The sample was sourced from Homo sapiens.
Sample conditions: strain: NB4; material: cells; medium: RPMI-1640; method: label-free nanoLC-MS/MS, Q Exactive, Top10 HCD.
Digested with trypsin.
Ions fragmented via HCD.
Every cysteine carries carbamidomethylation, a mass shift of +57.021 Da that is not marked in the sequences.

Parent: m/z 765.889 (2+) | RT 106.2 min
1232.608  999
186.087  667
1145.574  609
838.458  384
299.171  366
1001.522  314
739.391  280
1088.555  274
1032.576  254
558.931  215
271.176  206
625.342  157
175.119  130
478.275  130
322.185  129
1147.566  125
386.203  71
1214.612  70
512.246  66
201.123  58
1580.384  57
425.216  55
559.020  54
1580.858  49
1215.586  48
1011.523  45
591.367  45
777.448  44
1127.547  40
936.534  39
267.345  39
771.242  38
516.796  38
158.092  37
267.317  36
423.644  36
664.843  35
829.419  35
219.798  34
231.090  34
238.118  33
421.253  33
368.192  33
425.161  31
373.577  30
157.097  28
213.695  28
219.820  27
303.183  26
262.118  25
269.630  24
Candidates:
* (+43.01)-AALSGSYVNFGVFR (0.99)
Mods: carbamylation on the N-terminus; Bond coverage: 12 of 13; Protein's organism: Homo sapiens; Precursor neutral mass: 1529.763 Da; Order not fixed by the main ion series: A1-A2
Assigned peaks: 175.119 -> y1, 322.185 -> y2, 421.253 -> y3, 478.275 -> y4, 625.342 -> y5, 739.391 -> y6, 838.458 -> y7, 1001.522 -> y8, 1088.555 -> y9, 1145.574 -> y10, 1232.608 -> y11, 186.087 -> b2, 299.171 -> b3, 386.203 -> b4, 1127.547 -> y10-H2O, 1214.612 -> y11-H2O, 1215.586 -> y11-NH3, 664.843 -> y12-NH3^2, 368.192 -> b4-H2O, 425.216 -> b5-H2O, 512.246 -> b6-H2O, 158.092 -> a2, 271.176 -> a3, 157.097 -> int GV, 201.123 -> int LS, 262.118 -> int NF